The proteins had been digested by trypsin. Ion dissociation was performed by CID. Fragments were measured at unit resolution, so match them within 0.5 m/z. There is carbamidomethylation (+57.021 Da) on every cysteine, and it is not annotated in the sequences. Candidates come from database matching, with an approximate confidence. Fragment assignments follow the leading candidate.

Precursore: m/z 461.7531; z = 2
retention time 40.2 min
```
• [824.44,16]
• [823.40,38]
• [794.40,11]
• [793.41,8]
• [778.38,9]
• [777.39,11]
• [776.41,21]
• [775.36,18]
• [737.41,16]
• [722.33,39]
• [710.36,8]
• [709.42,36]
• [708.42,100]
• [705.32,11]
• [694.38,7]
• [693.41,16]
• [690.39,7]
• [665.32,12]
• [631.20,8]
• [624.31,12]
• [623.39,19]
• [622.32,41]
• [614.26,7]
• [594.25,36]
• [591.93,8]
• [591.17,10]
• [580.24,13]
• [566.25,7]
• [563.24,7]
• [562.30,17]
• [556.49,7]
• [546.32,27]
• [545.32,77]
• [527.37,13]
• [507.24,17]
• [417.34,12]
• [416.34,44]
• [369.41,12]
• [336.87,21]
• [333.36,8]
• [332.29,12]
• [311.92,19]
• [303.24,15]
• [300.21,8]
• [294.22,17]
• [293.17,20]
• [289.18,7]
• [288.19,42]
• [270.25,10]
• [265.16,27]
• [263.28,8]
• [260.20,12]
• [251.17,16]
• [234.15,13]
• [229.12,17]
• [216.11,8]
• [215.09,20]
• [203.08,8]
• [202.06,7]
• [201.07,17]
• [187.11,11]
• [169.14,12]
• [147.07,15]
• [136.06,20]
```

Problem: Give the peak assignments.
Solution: 147.07 = y1 +K, 303.24 = y2 +R, 416.34 = y3 +L, 545.32 = y4 +E, 708.42 = y5 +Y, 823.40 = y6 +D, 215.09 = b2 +VD, 507.24 = b4 +YE, 776.41 = b6 +LR, 527.37 = y4-H2O, 690.39 = y5-H2O, 187.11 = a2, 136.06 = imm. Y, 417.34 = y3 13C, 546.32 = y4 13C, 709.42 = y5 13C, 777.39 = b6 13C, 824.44 = y6 13C

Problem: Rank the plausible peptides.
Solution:
1. VDYELRK (prob. 99%)

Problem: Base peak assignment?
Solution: The peak at m/z 708.42 is the ion y5, which here means the last 5 residues (YELRK), charge 1+.

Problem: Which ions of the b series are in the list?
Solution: b2, b4 and b6.

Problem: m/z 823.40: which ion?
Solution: The m/z 823.40 peak is y6, meaning the last 6 residues (DYELRK), charge 1+.

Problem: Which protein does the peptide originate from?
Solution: D-glycero-beta-D-manno-heptose-7-phosphate kinase (B9G79_14855, A0A1Z3NBA1, Bdellovibrio bacteriovorus), residues 136 to 142.